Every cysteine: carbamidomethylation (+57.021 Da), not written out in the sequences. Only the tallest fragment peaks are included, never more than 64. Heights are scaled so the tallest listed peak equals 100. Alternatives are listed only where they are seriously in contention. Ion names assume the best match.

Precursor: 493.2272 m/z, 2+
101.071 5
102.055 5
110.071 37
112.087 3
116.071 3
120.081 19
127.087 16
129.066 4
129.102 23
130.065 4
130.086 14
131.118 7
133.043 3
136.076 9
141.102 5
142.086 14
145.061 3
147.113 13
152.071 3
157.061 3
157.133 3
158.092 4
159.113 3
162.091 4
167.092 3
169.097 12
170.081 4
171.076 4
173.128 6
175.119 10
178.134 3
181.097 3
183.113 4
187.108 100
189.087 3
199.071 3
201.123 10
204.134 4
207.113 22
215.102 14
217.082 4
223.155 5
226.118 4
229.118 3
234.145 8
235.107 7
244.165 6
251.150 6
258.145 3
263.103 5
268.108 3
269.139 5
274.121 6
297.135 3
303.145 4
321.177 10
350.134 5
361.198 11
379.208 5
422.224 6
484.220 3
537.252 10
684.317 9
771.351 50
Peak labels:
- 147.113: y1 +K
- 234.145: y2 +S
- 321.177: y3 +S
- 422.224: y4 +T
- 537.252: y5 +D
- 684.317: y6 +F
- 771.351: y7 +S
- 215.102: b2 +DV
- 129.102: y1-18
- 130.086: y1-17
- 187.108: a2
- 484.220: precursor-18(2+)
- 171.076: TS-18 internal
- 189.087: TS internal
- 199.071: DT-18 internal
- 207.113: SF-28 internal
- 217.082: DT internal
- 235.107: SF internal
- 263.103: FD internal
- 350.134: SFD internal
- 120.081: F immonium
Likeliest peptide: DVSFDTSSK
Probability correct: 99%
Calculated mass: 984.4400 Da | Mass error: -0.2 ppm | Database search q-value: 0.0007 | From protein: BMA-ZTF-4 (bma-ztf-4, A0A0J9XRS2) | Location: 50-58 | Precursor neutral mass: 984.440 Da

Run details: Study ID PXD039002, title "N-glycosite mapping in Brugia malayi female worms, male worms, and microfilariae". The analysed material came from Brugia malayi. Sample conditions: material: microfilariae; time: microfilariae; treatment: PNGase F deglycosylation in 18O water; extract: total tryptic peptides (no enrichment). The peptides result from digestion with trypsin. Fragmentation: HCD; instrument: Q Exactive.